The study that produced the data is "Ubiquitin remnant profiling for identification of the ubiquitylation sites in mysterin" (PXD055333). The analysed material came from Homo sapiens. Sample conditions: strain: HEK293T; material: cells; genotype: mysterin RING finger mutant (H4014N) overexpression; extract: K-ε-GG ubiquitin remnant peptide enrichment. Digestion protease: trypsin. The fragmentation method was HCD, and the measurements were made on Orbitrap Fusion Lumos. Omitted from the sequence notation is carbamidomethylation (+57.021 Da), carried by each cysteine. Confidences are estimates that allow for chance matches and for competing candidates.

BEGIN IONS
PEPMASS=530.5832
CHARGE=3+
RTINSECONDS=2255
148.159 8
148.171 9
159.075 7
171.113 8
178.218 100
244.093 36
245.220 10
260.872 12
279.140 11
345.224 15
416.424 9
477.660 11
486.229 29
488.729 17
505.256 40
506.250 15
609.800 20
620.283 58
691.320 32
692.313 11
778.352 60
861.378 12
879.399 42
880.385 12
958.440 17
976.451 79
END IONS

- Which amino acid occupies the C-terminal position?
  Arginine (R).

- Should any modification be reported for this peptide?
  Yes, this peptide has a diglycine remnant of ubiquitin on K5.

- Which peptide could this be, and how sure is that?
  1. GADQK[+114.0429]PTSADCAVR: high

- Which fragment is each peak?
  {"345.22": "y3", "505.26": "y4", "620.28": "y5", "691.32": "y6", "778.35": "y7", "879.40": "y8", "976.45": "y9", "488.73": "y9(2+)", "609.80": "y10(2+)", "244.09": "b3", "958.44": "y9-H2O", "159.08": "int SA", "171.11": "int AV", "486.23": "int DQK[+114.0429]"}

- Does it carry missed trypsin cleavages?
  The peptide contains none.